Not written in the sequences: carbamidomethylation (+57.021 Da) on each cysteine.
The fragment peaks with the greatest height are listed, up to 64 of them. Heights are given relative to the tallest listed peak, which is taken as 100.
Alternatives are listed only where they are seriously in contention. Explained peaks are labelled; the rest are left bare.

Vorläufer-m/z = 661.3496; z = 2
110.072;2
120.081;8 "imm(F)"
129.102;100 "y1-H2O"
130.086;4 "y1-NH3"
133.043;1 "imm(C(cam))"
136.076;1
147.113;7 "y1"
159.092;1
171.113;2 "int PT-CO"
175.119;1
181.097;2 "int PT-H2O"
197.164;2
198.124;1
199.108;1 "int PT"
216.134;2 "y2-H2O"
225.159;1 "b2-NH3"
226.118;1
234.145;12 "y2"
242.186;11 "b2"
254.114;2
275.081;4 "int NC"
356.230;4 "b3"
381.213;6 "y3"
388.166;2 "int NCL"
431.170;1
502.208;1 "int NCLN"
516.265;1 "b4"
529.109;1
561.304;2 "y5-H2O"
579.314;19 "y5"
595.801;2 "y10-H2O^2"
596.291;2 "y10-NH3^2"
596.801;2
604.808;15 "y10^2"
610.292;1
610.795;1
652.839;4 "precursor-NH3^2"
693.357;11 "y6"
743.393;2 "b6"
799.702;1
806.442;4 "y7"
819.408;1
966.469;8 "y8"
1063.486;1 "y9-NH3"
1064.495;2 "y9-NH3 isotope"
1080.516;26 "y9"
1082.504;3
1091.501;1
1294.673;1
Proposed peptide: IKNCLNPTFSK (confident)
Molecular formula: C58H96N16O17S
Theoretical neutral mass: 1320.6860 Da
Precursor mass error: -1.0 ppm
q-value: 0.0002
Source protein: C2 domain-containing protein (CPNE3, A0ABI7XRD3)
Position in protein: 51-61
Measured neutral mass: 1320.685 Da
Residues the ladder does not order: P7-T8

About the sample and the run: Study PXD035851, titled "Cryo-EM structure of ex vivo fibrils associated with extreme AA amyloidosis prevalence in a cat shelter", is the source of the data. The sample under study is from Felis catus. Sample conditions: strain: domestic short hair; material: kidney; health: AA amyloidosis with renal failure; setting: animal shelter. The digest was prepared with trypsin. Fragmentation: HCD; instrument: Q Exactive.